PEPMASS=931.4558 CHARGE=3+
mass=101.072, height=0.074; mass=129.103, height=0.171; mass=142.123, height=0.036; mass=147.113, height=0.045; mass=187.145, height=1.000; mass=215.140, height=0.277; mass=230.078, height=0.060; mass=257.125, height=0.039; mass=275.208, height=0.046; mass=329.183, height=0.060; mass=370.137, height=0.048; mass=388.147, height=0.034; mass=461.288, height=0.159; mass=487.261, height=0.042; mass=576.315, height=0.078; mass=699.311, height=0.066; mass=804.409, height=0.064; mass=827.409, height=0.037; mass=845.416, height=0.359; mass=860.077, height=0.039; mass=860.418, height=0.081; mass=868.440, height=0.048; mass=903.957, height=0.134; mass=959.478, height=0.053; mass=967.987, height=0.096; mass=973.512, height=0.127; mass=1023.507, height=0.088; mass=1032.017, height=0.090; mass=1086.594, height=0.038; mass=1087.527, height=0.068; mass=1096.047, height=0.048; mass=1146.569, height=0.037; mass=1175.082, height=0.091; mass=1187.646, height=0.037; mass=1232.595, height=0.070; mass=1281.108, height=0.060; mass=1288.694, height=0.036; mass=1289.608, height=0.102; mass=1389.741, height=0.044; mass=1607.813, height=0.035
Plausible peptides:
1) TINN(deam)GTQQQAQSMTTTIKPGDDWKK, 99%
PTMs: deamidation on N4
Molecular formula: C117H190N34O43S
Intensity explained: 98%
Bond coverage: 20 of 24
Protein match: Probable ATP-dependent RNA helicase DDX6 (DDX6, P26196)
Observed mass: 2791.346 Da
Fragment matches: immonium Q = 101.072; y1-H2O = 129.103; y1 = 147.113; a2 = 187.145; b2 = 215.140; internal NN(deam) = 230.078; internal QQ = 257.125; y2 = 275.208; b3 = 329.183; internal NN(deam)GT = 388.147; y3 = 461.288; y8^2 = 487.261; y4 = 576.315; internal PGDDWK = 699.311; y14^2 = 804.409; y7-H2O = 827.409; y7 = 845.416; y23^3 = 860.077; y23^3 M+1 = 860.418; y15^2 = 868.440; y16^2 = 903.957; y17-NH3^2 = 959.478; y17^2 = 967.987; y8 = 973.512; y18-NH3^2 = 1023.507; y18^2 = 1032.017; y9 = 1086.594; y19-NH3^2 = 1087.527; y19^2 = 1096.047; y20^2 = 1146.569; y21^2 = 1175.082; y10 = 1187.646; y22^2 = 1232.595; y23-NH3^2 = 1281.108; y11 = 1288.694; y23^2 = 1289.608; y12 = 1389.741; y14 = 1607.813

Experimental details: Source organism: Homo sapiens. Sample conditions: material: bladder tissue; method: LC-MS/MS, Q Exactive HF. The experiment used HCD for fragmentation.